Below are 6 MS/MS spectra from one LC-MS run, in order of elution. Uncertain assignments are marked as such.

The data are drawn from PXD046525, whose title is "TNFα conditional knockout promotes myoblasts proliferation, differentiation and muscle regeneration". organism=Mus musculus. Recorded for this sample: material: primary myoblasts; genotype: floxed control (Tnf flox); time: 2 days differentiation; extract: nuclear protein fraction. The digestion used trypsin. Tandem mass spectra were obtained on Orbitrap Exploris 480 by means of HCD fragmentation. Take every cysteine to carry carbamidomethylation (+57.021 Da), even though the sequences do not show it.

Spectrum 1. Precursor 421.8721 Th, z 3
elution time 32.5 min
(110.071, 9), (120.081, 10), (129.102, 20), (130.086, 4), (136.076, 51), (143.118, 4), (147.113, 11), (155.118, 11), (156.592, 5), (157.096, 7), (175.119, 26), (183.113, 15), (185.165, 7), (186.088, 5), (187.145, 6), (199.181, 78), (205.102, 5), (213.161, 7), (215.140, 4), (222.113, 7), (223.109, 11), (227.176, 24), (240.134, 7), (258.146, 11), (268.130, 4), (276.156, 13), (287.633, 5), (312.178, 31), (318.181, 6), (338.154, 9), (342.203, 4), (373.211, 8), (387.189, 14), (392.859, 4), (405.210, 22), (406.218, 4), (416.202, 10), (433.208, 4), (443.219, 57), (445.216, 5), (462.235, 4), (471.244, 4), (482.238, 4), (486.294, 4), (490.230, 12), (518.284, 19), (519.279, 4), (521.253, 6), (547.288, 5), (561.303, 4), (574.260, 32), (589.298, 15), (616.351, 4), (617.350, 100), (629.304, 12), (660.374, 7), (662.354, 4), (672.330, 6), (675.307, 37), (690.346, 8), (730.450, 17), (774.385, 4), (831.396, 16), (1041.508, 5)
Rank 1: SYT[-18.0106]VGVTMMHR
Probability correct: 55%
Not ruled out: S[-18.0106]YTVGVTMMHR (30%)
Source protein: Serpin H1 (Serpinh1, P19324)
Taxon: Mus musculus
Fragment annotation for the first candidate:
443.22: y3
136.08: imm. Y
675.31: y5
574.26: y4
312.18: y2
175.12: y1
129.10: internal-VG-CO
831.40: y7
183.11: internal-T[-18.0106]V
589.30: b6
490.23: b5
155.12: internal-T[-18.0106]V-CO
223.11: a2
258.15: internal-GVT
416.20: y7^2
110.07: imm. H
338.15: y5^2
690.35: b7
222.11: y3^2
240.13: internal-T[-18.0106]VG
157.10: internal-VG
672.33: b7-H2O
156.59: y2^2
287.63: y4^2
561.30: a6
462.24: a5
433.21: b4
392.86: y10^3
662.35: a7

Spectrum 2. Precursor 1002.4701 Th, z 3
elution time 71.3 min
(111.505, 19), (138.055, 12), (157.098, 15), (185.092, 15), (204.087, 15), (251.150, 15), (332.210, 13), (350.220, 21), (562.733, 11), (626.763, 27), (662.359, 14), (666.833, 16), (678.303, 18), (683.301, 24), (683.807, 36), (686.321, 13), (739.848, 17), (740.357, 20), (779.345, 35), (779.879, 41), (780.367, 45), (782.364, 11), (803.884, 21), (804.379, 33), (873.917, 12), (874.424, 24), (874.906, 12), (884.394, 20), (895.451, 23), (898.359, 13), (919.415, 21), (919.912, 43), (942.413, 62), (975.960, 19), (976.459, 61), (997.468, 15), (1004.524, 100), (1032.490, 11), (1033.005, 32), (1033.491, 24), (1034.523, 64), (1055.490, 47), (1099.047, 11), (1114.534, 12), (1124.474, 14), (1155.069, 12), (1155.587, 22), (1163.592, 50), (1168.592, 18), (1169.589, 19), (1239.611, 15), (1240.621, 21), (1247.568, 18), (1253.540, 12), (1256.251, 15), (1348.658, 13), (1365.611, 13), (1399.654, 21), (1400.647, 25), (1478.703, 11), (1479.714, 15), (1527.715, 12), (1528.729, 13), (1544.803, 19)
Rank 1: HDDRLNEEN[+0.9840]GALLQCALLYTSCAGQR
Probability correct: 80%
Not ruled out: HDDRLN[+0.9840]EENGALLQCALLYTSCAGQR (5%)
Source protein: SEC24 homolog C, COPII coat complex component (Sec24c, G3X972)
Taxon: Mus musculus
Fragment annotation for the first candidate:
942.41: y8
1055.49: y9
919.91: b16^2 isotope
683.81: b12^2 isotope
779.35: y7
804.38: b14^2 isotope
626.76: b11^2
1400.65: y12 isotope
683.30: b12^2
1240.62: y11 isotope
1399.65: y12
919.42: b16^2
803.88: b14^2
975.96: b17^2
1169.59: y10 isotope
678.30: y6
1168.59: y10
739.85: b13^2
1239.61: y11
1479.71: b13 isotope
1124.47: b9
1365.61: b12
1528.73: y13 isotope
1527.72: y13
1478.70: b13
562.73: b9^2
1032.49: b18^2

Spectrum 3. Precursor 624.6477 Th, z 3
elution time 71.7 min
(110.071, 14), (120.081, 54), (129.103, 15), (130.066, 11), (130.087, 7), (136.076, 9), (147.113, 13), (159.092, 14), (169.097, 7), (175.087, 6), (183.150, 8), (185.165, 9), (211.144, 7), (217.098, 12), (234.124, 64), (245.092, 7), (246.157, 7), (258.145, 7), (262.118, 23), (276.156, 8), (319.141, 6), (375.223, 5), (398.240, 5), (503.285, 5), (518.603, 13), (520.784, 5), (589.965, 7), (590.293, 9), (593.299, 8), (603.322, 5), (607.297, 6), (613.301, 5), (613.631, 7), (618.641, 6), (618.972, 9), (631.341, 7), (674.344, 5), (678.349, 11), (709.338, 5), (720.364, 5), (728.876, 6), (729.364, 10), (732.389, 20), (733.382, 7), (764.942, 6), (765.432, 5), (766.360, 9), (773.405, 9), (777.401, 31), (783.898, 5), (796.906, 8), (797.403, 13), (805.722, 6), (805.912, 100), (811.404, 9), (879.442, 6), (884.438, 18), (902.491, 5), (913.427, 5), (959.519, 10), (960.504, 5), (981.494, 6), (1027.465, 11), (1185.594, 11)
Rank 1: none found

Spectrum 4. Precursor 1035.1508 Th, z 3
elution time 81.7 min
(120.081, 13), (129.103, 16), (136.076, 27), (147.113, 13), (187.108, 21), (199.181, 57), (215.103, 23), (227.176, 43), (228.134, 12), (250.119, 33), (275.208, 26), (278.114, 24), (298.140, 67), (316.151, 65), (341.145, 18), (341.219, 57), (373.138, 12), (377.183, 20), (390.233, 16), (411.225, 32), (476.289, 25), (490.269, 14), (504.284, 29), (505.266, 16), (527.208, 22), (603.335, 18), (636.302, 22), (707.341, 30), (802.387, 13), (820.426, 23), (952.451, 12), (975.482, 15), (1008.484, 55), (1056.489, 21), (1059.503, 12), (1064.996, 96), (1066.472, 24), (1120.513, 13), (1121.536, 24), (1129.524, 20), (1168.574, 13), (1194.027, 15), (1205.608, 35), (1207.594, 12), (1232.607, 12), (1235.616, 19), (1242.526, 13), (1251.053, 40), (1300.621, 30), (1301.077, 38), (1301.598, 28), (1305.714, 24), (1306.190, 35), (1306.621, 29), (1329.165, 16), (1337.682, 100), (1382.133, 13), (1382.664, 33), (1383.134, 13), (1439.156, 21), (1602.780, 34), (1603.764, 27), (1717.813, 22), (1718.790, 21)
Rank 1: LLNYVNEEPQDAN[+0.9840]GYFNLGMLAMDDKK
Probability correct: 85%
Theoretical neutral mass: 3102.4314 Da
Backbone bonds with an ion: 19 of 26
Source protein: Protein O-mannosyl-transferase TMTC3 (Tmtc3, Q8BRH0)
Taxon: Mus musculus
Fragment annotation:
1065.00: y19^2
341.22: b3
199.18: a2
1008.48: y9
227.18: b2
1251.05: y22^2
1602.78: y14
250.12: internal-NY-CO
1382.66: y12
707.34: y6
504.28: b4
136.08: imm. Y
275.21: y2
476.29: a4
278.11: internal-NY
820.43: y7
527.21: internal-PQDAN[+0.9840]
1717.81: y15
636.30: y5
1056.49: y19-NH3^2
187.11: y3-NH3^2
1439.16: y25^2
377.18: internal-NYV
1129.52: y20^2
1235.62: y11
341.15: internal-PQD
129.10: y1-H2O
390.23: y3
505.27: y4
975.48: b8
1194.03: y21^2
490.27: internal-LNYV
1242.53: y22-NH3^2
1120.51: y20-H2O^2
147.11: y1
1382.13: y24^2
120.08: imm. F
228.13: internal-LN
373.14: internal-NEE

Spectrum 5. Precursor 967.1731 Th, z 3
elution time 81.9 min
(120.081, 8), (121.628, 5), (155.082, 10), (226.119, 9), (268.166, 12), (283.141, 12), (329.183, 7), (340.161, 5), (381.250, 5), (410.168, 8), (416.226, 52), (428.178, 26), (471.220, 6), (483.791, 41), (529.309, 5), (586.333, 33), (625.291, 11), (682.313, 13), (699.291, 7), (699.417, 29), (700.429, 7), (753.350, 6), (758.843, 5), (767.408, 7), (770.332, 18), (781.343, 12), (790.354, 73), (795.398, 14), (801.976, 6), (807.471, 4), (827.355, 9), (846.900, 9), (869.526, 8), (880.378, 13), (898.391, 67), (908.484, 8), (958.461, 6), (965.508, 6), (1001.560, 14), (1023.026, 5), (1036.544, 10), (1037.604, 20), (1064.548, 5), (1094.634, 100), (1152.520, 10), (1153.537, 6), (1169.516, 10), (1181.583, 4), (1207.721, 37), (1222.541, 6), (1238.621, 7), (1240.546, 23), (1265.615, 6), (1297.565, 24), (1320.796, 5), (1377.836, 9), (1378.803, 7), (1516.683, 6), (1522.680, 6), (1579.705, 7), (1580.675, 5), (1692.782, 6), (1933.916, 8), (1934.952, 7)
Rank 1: GPSGEP[+15.9949]GTAGAP[+15.9949]GTAGPQGLLGAPGILGLPGSR
Probability correct: 70%
Fragment annotation:
1094.63: y12
898.39: b11
416.23: y4
483.79: y10^2
1207.72: y13
586.33: y6
699.42: y7
428.18: b5
1297.57: b16
1240.55: b15
1037.60: y11
770.33: b9
1001.56: y22^2
880.38: b11-H2O
283.14: internal-GPQ
268.17: internal-PGI
155.08: b2
1169.52: b14
1377.84: y15
226.12: internal-PQ
827.36: b10
1933.92: b23
869.53: y9
410.17: b5-H2O
699.29: b8
1579.71: b19
1222.54: b15-H2O
1522.68: b18
801.98: y17^2
1692.78: b20
471.22: internal-P[+15.9949]GTAGA
381.25: internal-PGIL
529.31: y5
340.16: internal-GPQG
1320.80: y14

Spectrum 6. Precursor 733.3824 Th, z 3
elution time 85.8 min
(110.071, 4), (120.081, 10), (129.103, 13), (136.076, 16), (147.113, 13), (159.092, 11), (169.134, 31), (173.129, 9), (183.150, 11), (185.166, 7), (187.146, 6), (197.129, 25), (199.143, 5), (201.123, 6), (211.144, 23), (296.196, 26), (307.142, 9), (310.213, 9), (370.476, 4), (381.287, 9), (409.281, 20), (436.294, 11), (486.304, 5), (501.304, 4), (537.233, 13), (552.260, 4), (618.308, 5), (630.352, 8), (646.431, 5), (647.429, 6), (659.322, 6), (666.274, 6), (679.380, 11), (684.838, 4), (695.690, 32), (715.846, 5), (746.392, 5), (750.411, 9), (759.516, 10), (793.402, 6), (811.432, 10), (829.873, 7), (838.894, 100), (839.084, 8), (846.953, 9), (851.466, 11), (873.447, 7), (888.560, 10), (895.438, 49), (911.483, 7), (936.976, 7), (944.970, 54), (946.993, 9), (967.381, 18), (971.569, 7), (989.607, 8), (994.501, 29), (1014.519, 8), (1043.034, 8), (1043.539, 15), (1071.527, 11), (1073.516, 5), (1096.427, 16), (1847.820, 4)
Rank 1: IPVVLPEDEGIYTAFASNIK, carrying a sodium ion in place of a proton (+21.982 Da) at an undetermined site
Probability correct: 90%
Source protein: Titin (Ttn, A2ASS6)
Taxon: Mus musculus
Fragment annotation:
838.89: y15^2
944.97: y17^2
895.44: y16^2
695.69: y19^3
169.13: internal-PV-CO
994.50: y18^2
296.20: internal-PVV
197.13: internal-PV
211.14: b2
409.28: b4
136.08: imm. Y
1043.54: a10
129.10: y1-H2O
147.11: y1
851.47: y8
679.38: y6
183.15: a2
1071.53: b10
120.08: imm. F
381.29: a4
310.21: b3
750.41: y7
1043.03: y19^2
1014.52: b9
199.14: internal-VV